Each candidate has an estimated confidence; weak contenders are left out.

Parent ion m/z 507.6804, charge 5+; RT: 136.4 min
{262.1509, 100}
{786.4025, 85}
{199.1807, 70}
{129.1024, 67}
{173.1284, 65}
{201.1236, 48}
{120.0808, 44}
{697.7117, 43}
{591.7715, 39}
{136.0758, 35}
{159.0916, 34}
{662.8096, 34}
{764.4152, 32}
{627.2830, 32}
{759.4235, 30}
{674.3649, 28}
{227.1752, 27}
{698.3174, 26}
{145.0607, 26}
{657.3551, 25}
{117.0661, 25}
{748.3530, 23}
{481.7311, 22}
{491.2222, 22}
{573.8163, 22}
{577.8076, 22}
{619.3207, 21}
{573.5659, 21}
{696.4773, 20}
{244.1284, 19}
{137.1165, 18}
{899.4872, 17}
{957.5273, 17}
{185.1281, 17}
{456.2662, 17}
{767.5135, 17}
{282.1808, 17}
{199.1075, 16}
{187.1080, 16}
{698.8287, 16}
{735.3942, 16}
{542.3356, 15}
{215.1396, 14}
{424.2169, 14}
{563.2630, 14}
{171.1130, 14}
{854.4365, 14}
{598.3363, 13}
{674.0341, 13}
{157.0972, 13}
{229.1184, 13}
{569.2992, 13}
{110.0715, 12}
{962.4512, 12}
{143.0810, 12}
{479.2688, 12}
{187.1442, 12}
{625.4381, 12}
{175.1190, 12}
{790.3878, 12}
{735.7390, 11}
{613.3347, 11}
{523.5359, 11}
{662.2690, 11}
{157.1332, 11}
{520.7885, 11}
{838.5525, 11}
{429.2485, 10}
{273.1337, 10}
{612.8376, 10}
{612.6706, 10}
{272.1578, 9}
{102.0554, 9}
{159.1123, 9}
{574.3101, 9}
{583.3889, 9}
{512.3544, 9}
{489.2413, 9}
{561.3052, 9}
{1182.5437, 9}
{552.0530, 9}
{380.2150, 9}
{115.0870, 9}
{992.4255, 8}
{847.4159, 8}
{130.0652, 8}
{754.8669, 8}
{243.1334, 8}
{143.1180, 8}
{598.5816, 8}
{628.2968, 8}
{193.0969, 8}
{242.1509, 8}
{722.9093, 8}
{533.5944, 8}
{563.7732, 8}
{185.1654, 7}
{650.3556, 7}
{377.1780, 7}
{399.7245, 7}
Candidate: SGVSLAALKKALAAAGYDVEKNN[Deamidated]SR, probability 0.98
Modifications: deamidation on N23
Calculated monoisotopic mass: 2533.3500 Da
Precursor error: +6.1 ppm
Explained intensity: 37%
Precursor neutral mass: 2533.366 Da
Order not shown by the fragments: S1-G2, L8-K9
Fragment matches: {"102.06": "imm E", "117.07": "a2", "136.08": "imm Y", "145.06": "b2", "175.12": "y1", "244.13": "b3", "262.15": "y2", "272.16": "SLA internal", "377.18": "y3", "424.22": "y7++", "481.73": "y8++", "491.22": "y4", "563.26": "y9++", "591.77": "y10++", "619.32": "y5", "627.28": "y11++", "650.36": "y18+++", "662.81": "y12++", "674.03": "y19+++", "674.36": "y19+++ M+1", "697.71": "y20+++", "698.32": "y13++", "735.39": "y21+++", "748.35": "y6", "754.87": "y14++", "764.42": "y22+++", "790.39": "y15++", "847.42": "y7", "854.44": "y16++", "962.45": "y8", "1182.54": "y10"}

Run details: The specimen is from Homo sapiens. Proteolysis: trypsin. The spectra were recorded with HCD fragmentation.